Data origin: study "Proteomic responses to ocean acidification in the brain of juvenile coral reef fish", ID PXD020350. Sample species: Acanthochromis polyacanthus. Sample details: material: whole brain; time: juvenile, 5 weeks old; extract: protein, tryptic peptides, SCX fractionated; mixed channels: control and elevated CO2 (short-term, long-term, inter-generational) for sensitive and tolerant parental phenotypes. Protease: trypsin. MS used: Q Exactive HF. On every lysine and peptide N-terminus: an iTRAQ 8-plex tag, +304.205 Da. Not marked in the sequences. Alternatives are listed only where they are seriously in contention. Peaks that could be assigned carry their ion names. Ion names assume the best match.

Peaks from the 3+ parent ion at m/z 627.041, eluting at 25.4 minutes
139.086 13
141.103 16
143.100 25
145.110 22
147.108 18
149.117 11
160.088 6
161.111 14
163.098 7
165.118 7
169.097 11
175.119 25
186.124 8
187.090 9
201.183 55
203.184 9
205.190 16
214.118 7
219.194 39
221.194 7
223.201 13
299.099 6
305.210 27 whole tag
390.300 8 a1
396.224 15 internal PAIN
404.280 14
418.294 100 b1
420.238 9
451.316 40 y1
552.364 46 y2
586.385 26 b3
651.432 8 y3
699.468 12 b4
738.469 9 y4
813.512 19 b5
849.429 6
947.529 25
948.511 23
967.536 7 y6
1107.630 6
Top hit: IPAINVNDSVTK (confidence 99%)
Mods: only the fixed ones
Molecular formula: C69[13C]14H143N21[15N]2O25
Share of listed intensity explained: 43%
Bond coverage: 9 of 11
Protein's organism: Acanthochromis polyacanthus
Order not shown by the fragments: P2-A3, N7-D8